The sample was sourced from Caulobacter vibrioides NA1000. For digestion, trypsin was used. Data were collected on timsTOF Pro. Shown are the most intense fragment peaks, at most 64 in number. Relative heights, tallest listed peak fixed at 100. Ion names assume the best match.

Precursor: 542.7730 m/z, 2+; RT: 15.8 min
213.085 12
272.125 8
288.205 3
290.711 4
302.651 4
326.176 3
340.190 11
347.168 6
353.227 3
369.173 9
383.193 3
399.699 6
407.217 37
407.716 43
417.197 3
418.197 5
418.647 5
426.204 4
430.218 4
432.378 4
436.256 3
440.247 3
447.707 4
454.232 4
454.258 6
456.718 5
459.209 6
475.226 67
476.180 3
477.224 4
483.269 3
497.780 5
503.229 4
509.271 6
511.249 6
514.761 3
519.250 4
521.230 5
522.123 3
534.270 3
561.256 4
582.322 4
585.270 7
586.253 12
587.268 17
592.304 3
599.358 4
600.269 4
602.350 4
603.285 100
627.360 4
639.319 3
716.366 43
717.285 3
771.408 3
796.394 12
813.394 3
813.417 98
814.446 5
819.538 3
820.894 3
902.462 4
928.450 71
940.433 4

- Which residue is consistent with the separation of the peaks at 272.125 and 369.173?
  The spacing comes out at 97.048. That corresponds to proline (P), residue mass 97.053.

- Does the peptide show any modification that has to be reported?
  No, none.

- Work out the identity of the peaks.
  - 603.285: y5
- 813.417: y7
- 928.450: y8
- 475.226: y4
- 716.366: y6
- 407.217: y7^2+
- 586.253: y5-17
- 796.394: y7-17
- 369.173: b4
- 272.125: b3
- 585.270: y5-18
- 347.168: y3
- 454.232: internal DPIQ
- 592.304: b6-18

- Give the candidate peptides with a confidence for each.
  GVDPIQQGDR 99%

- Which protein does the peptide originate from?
  Cell shape-determining protein MreC (mreC, B8H610), residues 221 to 230.

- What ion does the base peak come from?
  The ion y5 gives the peak at m/z 603.285; it corresponds to the last 5 residues (QQGDR), charge 1+.

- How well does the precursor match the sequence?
  The deviation from the calculated m/z of 542.7727 is +0.5 ppm.

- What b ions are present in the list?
  b3 and b4.